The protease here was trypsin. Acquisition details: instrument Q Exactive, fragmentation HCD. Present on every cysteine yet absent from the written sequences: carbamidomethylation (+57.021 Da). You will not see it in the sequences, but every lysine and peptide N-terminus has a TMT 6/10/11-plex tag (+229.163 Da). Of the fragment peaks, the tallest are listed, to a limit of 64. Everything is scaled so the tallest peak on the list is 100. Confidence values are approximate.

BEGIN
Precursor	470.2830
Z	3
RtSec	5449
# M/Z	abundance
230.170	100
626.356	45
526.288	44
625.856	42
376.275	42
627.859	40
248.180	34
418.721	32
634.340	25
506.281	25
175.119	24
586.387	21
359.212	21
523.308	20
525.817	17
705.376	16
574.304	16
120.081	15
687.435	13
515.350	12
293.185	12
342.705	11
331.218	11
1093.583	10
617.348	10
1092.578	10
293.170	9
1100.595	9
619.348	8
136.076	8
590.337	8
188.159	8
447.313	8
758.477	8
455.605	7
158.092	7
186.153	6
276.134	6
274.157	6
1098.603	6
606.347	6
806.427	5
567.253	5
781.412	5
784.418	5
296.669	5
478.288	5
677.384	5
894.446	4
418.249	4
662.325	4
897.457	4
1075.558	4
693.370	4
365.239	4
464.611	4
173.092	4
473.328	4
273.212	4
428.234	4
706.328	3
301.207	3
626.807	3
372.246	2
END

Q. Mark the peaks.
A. {"y_1": 376.275, "y_7^2": 525.817, "b_1": 359.212, "b_2": 506.281, "b_3": 634.340, "b_4": 705.376, "b_5": 806.427, "y_2-17": 515.350, "y_3-17": 586.387, "y_4-17": 687.435, "y_5-17": 758.477, "a_1": 331.218, "a_2": 478.288, "a_3": 606.347, "a_4": 677.384, "p-17^3": 464.611, "imm F": 120.081, "intact tag": 230.170}

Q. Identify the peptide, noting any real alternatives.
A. EFQATARK (0.99)

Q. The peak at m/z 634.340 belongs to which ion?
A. It is b_3 at m/z 634.340: the first 3 residues (EFQ), charge 1+.

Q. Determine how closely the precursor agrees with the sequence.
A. By calculation the m/z is 470.2819, which means an error of +2.3 ppm.

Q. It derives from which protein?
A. Medium-chain specific acyl-CoA dehydrogenase, mitochondrial (ACADM, P11310), residues 47 to 54.

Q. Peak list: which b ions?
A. b1, b2, b3, b4 and b5.